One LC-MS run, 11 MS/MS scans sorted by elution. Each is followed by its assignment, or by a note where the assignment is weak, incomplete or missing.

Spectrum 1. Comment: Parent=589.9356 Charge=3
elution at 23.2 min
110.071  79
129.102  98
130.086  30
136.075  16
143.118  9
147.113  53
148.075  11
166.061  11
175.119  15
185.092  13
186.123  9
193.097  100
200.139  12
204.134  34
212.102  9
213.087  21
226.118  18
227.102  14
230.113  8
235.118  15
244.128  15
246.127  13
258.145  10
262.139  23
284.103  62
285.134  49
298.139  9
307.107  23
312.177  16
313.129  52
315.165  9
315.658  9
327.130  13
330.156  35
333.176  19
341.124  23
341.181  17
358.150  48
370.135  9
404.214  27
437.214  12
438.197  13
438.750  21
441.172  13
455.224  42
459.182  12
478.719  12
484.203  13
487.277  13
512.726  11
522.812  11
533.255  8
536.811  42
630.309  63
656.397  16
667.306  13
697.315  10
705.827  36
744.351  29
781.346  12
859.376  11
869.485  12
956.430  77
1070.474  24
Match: YH(cam)PDKNPDNPEAADK
P(correct): 0.45
Also possible: (cam)-YHPDKNPDNPEAADK, 0.25
The fragments leave the site open.
Precursor neutral mass: 1766.785 Da
Ions assigned (first sequence):
mz,ion
147.11,y1
262.14,y2
333.18,y3
404.21,y4
533.26,y5
630.31,y6
315.66,y6++
744.35,y7
859.38,y8
956.43,y9
478.72,y9++
1070.47,y10
705.83,y13++
358.15,b2
512.73,b8++
129.10,y1-H2O
130.09,y1-NH3
244.13,y2-H2O
315.17,y3-H2O
697.32,y13-NH3++
330.16,a2
185.09,internal-PD-CO
212.10,internal-NP
213.09,internal-PD
227.10,internal-PE
298.14,internal-PEA
327.13,internal-NPD
341.18,internal-PDK
441.17,internal-NPDN
455.22,internal-PDKN
484.20,internal-PEAAD
667.31,internal-PDKNPD
110.07,immonium H
136.08,immonium Y

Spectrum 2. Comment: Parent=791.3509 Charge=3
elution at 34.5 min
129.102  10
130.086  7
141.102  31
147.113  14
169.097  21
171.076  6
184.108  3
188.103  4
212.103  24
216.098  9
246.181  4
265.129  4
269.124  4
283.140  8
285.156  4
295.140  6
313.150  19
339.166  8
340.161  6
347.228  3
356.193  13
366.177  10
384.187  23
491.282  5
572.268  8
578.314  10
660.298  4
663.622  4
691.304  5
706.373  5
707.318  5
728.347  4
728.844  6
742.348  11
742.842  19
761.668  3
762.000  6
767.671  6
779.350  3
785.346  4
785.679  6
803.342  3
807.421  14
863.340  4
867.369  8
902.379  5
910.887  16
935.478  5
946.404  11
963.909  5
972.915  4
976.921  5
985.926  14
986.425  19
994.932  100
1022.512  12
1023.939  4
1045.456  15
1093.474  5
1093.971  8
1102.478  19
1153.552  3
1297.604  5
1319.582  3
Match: APNTPASGANGDGSMSQTQSGSTVK plus a sodium ion in place of a proton (+21.982 Da), site not determined
P(correct): 0.90
Protein: Protease 1 (P15636)
Precursor neutral mass: 2371.031 Da
Ions assigned:
mz,ion
147.11,y1
246.18,y2
347.23,y3
491.28,y5
578.31,y6
706.37,y7
807.42,y8
935.48,y9
1022.51,y10
1153.55,y11
1297.60,y13
803.34,y16++
867.37,y18++
910.89,y19++
946.40,y20++
994.93,y21++
1045.46,y22++
1102.48,y23++
767.67,y24+++
169.10,b2
283.14,b3
384.19,b4
129.10,y1-H2O
130.09,y1-NH3
902.38,y19-NH3++
985.93,y21-H2O++
986.43,y21-NH3++
1093.47,y23-H2O++
1093.97,y23-NH3++
265.13,b3-H2O
366.18,b4-H2O
141.10,a2
356.19,a4
785.35,p-H2O+++
785.68,p-NH3+++
184.11,internal-PN-CO
188.10,internal-NT-CO
212.10,internal-PN
216.10,internal-NT
295.14,internal-PNT-H2O
313.15,internal-PNT

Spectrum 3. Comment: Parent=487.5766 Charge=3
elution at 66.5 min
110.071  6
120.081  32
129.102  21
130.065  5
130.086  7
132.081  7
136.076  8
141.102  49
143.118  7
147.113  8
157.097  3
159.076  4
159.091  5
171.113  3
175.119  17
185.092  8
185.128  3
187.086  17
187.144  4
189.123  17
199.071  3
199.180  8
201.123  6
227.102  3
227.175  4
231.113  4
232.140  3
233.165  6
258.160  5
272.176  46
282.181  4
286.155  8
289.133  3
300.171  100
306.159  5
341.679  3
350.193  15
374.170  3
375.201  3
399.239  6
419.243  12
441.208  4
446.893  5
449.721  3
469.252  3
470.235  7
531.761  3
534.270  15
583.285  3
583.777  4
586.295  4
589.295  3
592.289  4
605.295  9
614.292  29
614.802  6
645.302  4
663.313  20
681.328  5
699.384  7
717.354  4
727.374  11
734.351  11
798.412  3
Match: VERDNLAEDIMR
P(correct): 0.99
PTMs: none
Calculated mass: 1459.7089 Da
Protein: Vimentin (VIM, P48616)
Precursor neutral mass: 1459.708 Da
Ions assigned:
mz,ion
175.12,y1
306.16,y2
419.24,y3
534.27,y4
663.31,y5
734.35,y6
681.33,y11++
614.29,b5
727.37,b6
798.41,b7
289.13,y2-NH3
645.30,y5-H2O
201.12,a2
586.30,a5

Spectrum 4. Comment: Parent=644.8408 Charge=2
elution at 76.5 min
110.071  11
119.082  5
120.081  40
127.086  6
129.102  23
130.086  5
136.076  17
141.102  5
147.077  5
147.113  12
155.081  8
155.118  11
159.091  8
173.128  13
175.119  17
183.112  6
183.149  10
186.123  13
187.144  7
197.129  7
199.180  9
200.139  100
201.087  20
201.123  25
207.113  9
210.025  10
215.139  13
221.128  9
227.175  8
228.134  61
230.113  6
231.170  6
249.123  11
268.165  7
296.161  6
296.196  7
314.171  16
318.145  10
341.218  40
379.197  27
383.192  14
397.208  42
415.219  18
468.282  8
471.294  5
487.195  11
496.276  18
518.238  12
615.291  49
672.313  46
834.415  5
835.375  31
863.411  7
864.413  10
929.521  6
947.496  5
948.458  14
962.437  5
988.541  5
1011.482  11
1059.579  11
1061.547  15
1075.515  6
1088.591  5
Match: (cam)-GILLYGPPGC(cam)GK
P(correct): 0.70
Precursor neutral mass: 1287.667 Da
Ions assigned:
mz,ion
147.11,y1
518.24,y5
615.29,y6
672.31,y7
835.38,y8
948.46,y9
1061.55,y10
228.13,b2
341.22,b3
129.10,y1-H2O
130.09,y1-NH3
186.12,y2-H2O
200.14,a2
127.09,internal-GP-CO
155.08,internal-GP
199.18,internal-IL-CO
227.18,internal-IL
318.15,internal-YGP
136.08,immonium Y

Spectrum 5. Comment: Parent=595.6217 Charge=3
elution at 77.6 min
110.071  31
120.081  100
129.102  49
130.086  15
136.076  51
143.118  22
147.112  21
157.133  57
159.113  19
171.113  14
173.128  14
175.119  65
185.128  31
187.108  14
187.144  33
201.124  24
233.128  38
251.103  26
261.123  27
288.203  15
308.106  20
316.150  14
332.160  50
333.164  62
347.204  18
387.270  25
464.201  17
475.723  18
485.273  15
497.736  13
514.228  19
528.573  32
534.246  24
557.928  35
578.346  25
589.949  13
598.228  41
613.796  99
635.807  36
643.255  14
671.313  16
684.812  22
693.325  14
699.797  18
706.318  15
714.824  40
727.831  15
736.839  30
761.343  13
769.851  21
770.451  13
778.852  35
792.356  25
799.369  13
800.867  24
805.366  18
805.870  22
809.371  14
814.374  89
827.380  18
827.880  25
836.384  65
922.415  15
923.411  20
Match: not identified
Precursor neutral mass: 1783.843 Da

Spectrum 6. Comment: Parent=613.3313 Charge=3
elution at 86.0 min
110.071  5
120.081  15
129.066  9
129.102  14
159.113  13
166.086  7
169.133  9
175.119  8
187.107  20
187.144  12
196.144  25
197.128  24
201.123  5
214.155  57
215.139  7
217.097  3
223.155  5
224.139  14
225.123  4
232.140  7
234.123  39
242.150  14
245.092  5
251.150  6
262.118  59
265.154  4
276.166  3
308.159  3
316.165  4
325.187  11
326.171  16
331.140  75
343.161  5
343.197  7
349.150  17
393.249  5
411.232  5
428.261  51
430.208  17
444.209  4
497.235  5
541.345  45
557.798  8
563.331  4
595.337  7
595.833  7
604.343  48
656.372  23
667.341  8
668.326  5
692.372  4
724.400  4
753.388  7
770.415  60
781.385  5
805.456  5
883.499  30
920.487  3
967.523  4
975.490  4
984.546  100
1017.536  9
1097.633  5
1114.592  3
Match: KVPVGDQPPDIEFQIR
P(correct): 0.90
PTMs: none
Calculated mass: 1836.9734 Da
Precursor neutral mass: 1836.972 Da
Ions assigned:
mz,ion
175.12,y1
563.33,y4
692.37,y5
805.46,y6
920.49,y7
1017.54,y8
1114.59,y9
557.80,y9++
724.40,b7
411.23,b8++
120.08,immonium F

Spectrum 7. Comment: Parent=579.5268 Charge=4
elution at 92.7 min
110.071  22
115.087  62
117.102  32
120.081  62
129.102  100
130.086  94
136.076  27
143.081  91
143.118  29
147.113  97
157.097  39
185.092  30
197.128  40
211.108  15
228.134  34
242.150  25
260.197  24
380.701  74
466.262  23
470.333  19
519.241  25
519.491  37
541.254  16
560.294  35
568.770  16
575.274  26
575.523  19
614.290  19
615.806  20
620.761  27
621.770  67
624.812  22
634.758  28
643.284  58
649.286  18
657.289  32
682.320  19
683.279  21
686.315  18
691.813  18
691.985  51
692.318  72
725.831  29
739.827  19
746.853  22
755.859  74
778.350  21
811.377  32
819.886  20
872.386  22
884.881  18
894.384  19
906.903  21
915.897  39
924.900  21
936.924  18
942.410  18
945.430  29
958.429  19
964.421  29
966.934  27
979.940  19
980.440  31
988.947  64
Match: AAVPSGASTGIYEALELRDNDK with a calcium ion in place of two protons (+37.947 Da); the site is not settled
P(correct): 0.40
Precursor neutral mass: 2314.078 Da
Ions assigned:
mz,ion
147.11,y1
380.70,y6++
945.43,y17++
988.95,y18++
691.99,y19+++
519.24,y19++++
143.08,b2
242.15,b3
129.10,y1-H2O
130.09,y1-NH3
778.35,y13-H2O++
936.92,y17-NH3++
979.94,y18-H2O++
980.44,y18-NH3++
115.09,a2
575.27,p-NH3++++
136.08,immonium Y
519.49,y19++++ isotope
575.52,p-NH3++++ isotope
692.32,y19+++ isotope

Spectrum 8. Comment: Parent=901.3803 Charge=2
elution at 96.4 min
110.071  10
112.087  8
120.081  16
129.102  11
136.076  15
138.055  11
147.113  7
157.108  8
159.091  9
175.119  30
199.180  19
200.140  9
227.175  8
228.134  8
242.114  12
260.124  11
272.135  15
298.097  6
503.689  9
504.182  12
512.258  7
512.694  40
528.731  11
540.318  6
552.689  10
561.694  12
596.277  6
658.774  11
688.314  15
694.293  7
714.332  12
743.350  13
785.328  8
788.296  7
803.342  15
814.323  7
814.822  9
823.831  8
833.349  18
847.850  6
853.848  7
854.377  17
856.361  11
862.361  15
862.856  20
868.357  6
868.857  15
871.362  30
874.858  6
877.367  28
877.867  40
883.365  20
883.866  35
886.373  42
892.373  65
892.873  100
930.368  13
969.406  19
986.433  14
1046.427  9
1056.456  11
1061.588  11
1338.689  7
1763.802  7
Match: LISWYDNEFGYSNR, carrying a calcium ion in place of two protons (+37.947 Da) at an undetermined site
P(correct): 0.40
Precursor neutral mass: 1800.746 Da
Ions assigned:
mz,ion
175.12,y1
596.28,y5
743.35,y6
986.43,y8
788.30,y12++
227.18,b2
930.37,b7
157.11,y1-H2O
272.14,y2-NH3
854.38,y7-H2O
969.41,y8-NH3
561.69,y9-NH3++
199.18,a2
892.37,p-H2O++
892.87,p-NH3++
112.09,immonium R-NH3
120.08,immonium F
136.08,immonium Y
159.09,immonium W

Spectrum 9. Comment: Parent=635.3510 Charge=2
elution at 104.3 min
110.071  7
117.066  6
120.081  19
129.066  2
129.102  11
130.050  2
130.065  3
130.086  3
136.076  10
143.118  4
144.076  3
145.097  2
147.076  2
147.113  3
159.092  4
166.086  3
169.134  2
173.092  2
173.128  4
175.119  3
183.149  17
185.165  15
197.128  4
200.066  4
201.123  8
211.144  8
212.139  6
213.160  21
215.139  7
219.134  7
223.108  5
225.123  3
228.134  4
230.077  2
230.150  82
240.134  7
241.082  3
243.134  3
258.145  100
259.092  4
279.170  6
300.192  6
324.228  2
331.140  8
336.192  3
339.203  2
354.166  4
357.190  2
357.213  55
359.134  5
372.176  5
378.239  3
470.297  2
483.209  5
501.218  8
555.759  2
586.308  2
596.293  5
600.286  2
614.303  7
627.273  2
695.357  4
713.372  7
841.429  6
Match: ELEEIVQPIIS
P(correct): 0.90
PTMs: none
Calculated mass: 1268.6864 Da
Protein: Endoplasmic reticulum chaperone BiP (HSPA5, Q0VCX2)
Precursor neutral mass: 1268.687 Da
Ions assigned:
mz,ion
219.13,y2
243.13,b2
372.18,b3
501.22,b4
614.30,b5
713.37,b6
841.43,b7
201.12,y2-H2O
225.12,b2-H2O
354.17,b3-H2O
483.21,b4-H2O
596.29,b5-H2O
695.36,b6-H2O
215.14,a2
586.31,a5

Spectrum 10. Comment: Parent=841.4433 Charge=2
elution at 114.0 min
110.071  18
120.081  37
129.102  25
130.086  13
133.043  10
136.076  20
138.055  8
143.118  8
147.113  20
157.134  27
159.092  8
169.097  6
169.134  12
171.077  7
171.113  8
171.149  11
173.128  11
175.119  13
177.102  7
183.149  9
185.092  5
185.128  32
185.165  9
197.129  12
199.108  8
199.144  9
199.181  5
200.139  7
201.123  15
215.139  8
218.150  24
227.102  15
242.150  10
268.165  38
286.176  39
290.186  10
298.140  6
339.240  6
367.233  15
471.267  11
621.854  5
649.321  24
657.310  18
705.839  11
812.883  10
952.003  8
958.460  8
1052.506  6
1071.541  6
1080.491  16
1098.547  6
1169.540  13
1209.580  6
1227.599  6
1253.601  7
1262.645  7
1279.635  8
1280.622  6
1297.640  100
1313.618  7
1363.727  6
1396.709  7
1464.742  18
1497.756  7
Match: ALTVPELTQQVFDAK with a sodium ion in place of a proton (+21.982 Da); the site is not settled
P(correct): 0.90
Precursor neutral mass: 1680.872 Da
Ions assigned:
mz,ion
147.11,y1
218.15,y2
958.46,y8
1071.54,y9
1297.64,y11
649.32,y11++
1396.71,y12
1497.76,y13
185.13,b2
286.18,b3
1464.74,b13
129.10,y1-H2O
130.09,y1-NH3
200.14,y2-H2O
201.12,y2-NH3
1279.64,y11-H2O
1280.62,y11-NH3
268.17,b3-H2O
367.23,b4-H2O
157.13,a2
169.13,internal-VP-CO
197.13,internal-VP
199.11,internal-PE-CO
215.14,internal-LT
227.10,internal-PE
120.08,immonium F

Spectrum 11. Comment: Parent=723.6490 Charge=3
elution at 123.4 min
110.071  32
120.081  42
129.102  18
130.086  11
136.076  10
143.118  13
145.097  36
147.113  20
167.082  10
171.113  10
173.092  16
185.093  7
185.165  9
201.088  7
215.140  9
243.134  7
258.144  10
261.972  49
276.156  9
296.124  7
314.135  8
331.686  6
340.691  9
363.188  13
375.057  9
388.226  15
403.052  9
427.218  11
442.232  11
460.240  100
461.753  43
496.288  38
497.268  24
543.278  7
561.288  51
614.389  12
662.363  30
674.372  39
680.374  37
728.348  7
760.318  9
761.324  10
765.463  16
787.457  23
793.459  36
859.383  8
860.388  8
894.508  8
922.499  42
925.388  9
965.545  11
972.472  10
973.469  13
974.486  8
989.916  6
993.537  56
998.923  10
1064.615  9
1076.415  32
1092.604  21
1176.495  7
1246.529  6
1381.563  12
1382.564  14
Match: TAFDDAIAELDTLNEDSYK with a potassium ion in place of a proton (+37.956 Da); the site is not settled
P(correct): 0.20
Also possible: C(cam)SLC(cam)GEESFGTGSDHLREK, 0.15
More than one sequence is compatible with the scan.
Precursor neutral mass: 2167.925 Da
Ions assigned (first sequence):
mz,ion
147.11,y1
925.39,y16++
998.92,y17++
173.09,b2
129.10,y1-H2O
130.09,y1-NH3
989.92,y17-H2O++
145.10,a2
120.08,immonium F
136.08,immonium Y

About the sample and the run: Biological source: Bos taurus. The sample: material: rod outer segment membranes. The enzyme used for digestion was trypsin. These are HCD spectra acquired on Orbitrap Exploris 480.